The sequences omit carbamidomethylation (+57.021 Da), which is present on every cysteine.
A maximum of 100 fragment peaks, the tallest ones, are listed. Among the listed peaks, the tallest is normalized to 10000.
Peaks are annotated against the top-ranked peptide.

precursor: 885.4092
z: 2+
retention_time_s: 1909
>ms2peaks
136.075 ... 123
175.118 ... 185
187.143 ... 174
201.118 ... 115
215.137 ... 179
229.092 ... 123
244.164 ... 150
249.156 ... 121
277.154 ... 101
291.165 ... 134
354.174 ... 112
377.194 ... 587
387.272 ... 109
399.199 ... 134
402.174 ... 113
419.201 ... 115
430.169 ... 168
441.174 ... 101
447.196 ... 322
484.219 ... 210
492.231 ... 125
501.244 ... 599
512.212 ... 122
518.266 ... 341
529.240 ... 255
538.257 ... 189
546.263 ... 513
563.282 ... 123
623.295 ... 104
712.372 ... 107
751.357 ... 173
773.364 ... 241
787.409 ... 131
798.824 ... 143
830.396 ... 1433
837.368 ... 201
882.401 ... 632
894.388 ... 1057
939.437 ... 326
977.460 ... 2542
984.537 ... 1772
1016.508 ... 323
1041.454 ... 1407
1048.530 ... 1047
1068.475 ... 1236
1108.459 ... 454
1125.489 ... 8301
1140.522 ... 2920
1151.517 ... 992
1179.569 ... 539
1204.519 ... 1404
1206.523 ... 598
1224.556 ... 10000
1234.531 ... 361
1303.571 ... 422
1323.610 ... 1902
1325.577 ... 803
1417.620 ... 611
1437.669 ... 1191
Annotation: y1+ 175.12, y3+ 377.19, y7+ 882.40, y9+ 1068.48, y10+ 1125.49, y11+ 1224.56, y12+ 1323.61, y13+ 1437.67, b4+ 447.20, b5+ 546.26, y10-NH3+ 1108.46, b4-NH3+ 430.17, b5-NH3+ 529.24, a4+ 419.20, a5+ 518.27, NN internal 229.09, YI-CO internal 249.16, YI internal 277.15, ANNV internal 399.20, imm. Y 136.08
Top hit: FANNVVGGENYIDMAR
Confidence: secure
Elemental formula: C76H116N22O25S
Share of listed intensity explained: 55%
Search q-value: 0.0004
From protein: Uncharacterized protein (PPAR00522_LOCUS12754, A0A6U0W3C2)
Location: 377-392
Neutral mass: 1768.804 Da
Order taken from the database: F1-N3, G8-E9, N10-D13, M14-A15

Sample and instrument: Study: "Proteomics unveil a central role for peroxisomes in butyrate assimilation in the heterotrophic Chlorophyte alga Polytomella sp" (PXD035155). Organism(s): Polytomella sp. SAG 198.80. Sample details: strain: SAG 198.80; material: cells; medium: HAP medium with acetate (1 gC/L); time: exponential growth phase. Digestion: trypsin. The instrument used was Q Exactive HF.